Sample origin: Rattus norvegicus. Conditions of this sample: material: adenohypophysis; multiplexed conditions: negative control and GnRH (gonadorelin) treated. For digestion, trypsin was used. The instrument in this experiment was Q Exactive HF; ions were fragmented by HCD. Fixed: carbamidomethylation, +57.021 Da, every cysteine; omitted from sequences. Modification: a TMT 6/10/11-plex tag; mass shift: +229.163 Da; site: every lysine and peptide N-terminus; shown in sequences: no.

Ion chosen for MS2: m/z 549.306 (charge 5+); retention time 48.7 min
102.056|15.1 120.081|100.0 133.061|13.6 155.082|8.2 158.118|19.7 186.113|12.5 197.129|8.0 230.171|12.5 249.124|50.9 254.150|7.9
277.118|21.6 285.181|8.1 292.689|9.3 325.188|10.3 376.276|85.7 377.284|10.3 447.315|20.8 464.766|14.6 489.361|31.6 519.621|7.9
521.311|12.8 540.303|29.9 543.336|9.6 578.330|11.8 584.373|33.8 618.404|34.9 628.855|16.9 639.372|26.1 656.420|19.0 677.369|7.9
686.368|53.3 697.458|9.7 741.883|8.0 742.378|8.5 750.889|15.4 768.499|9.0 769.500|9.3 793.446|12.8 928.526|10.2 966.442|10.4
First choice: FYVPGVAPINFHQNDPVEIK
How sure: strong
Mods: only the fixed ones; Chemical formula: C124[13C]8H198N28[15N]2O33; Theoretical neutral mass: 2741.4947 Da; Backbone bonds with an ion: 6 of 19; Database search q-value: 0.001; Protein: Transmembrane 9 superfamily member 4 (Tm9sf4, Q4KLL4); Position in protein: 24-43; Taxon: Rattus norvegicus; Observed mass: 2741.494 Da; Stretches of unproven order: F1-Y2, P4-G5, V6-V17
Peak identities:
- 376.276: y1+
- 489.361: y2+
- 618.404: y3+
- 540.303: b2+
- 639.372: b3+
- 793.446: b5+
- 254.150: int(VPG)
- 325.188: int(PIN)
- 102.056: imm. E
- 120.081: imm. F
- 230.171: intact tag